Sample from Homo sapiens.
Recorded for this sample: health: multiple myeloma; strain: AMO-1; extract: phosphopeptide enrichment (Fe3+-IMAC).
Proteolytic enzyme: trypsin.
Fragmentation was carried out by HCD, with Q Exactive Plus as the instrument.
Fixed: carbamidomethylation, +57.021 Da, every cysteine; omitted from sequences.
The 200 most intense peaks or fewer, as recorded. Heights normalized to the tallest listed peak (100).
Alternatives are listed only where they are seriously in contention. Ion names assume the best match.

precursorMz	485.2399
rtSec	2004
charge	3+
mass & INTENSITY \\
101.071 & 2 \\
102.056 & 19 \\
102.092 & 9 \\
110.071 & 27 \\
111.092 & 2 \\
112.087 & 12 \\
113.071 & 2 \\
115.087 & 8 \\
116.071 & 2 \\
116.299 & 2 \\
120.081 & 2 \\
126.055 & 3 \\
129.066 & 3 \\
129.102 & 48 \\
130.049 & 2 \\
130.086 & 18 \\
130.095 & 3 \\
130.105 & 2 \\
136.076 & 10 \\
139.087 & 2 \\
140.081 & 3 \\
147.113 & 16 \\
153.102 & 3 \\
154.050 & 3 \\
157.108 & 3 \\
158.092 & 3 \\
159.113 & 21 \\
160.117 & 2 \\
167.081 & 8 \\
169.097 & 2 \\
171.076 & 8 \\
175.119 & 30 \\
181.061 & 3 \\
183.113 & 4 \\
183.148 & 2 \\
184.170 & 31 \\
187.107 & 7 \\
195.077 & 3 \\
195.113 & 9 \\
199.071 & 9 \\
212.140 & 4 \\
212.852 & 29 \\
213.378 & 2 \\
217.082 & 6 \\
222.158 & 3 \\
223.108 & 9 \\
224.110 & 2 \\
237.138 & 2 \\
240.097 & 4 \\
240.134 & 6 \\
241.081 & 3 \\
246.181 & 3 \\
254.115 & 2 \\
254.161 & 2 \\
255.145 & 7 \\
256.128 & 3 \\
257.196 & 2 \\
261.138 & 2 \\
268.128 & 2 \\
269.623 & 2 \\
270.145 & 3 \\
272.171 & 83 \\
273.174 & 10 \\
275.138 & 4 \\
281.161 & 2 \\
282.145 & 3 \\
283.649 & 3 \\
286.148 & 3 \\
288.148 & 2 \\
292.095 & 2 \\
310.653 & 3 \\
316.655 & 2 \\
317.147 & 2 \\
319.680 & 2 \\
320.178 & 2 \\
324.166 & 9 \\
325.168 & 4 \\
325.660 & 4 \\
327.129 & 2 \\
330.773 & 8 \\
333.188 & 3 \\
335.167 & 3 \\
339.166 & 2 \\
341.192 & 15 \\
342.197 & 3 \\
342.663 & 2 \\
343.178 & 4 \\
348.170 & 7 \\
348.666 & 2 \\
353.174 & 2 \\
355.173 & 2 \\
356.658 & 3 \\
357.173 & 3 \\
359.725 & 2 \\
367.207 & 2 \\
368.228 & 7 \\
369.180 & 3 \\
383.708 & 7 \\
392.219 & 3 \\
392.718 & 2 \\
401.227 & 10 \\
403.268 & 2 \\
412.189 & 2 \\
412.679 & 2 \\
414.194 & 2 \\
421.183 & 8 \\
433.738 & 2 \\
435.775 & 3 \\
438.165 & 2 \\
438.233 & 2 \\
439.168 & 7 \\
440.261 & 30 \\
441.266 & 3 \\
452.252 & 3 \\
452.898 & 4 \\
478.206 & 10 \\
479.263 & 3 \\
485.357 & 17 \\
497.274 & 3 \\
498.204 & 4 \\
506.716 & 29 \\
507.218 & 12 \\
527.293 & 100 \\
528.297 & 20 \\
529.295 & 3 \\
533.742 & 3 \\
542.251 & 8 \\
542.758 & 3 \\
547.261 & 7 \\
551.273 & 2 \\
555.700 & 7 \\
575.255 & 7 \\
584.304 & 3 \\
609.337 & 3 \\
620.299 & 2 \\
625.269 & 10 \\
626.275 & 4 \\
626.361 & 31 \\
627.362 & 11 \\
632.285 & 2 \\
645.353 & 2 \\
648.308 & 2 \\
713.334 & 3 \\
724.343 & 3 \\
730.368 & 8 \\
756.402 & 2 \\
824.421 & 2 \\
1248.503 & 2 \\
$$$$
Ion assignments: 175.119 y1 +R, 272.171 y2 +P, 439.168 y3 +S(ph), 269.623 y4(2+) +V, 625.269 y5 +S, 724.343 y6 +V, 257.196 b2 +KK, 129.102 b2(2+), 730.368 b6, 157.108 y1-18, 158.092 y1-17, 254.161 y2-18, 255.145 y2-17, 341.192 y3-98, 440.261 y4-98, 527.293 y5-98, 626.361 y6-98, 368.228 b3-18, 497.274 b4-17, 584.304 b5-17, 357.173 b6-17(2+), 159.113 int. VS-28, 169.097 int. VS-18, 187.107 int. VS, 199.071 int. SE-18, 217.082 int. SE, 101.071 Q immonium, 102.056 E immonium, 112.087 R-17 immonium, 160.117 int. VS-28 13C, 273.174 y2 13C, 342.197 y3-98 13C, 441.266 y4-98 13C, 528.297 y5-98 13C, 626.275 y5 13C, 627.362 y6-98 13C
Top candidate: KKEQSEVSVS(ph)PR 0.99
Precursor error: +0.3 ppm
Cleavages seen: 7 of 11
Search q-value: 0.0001
Protein: Arginine/serine-rich coiled-coil protein 2 (RSRC2, Q7L4I2)
Residues: 23-34
Organism: Homo sapiens
Precursor neutral mass: 1452.698 Da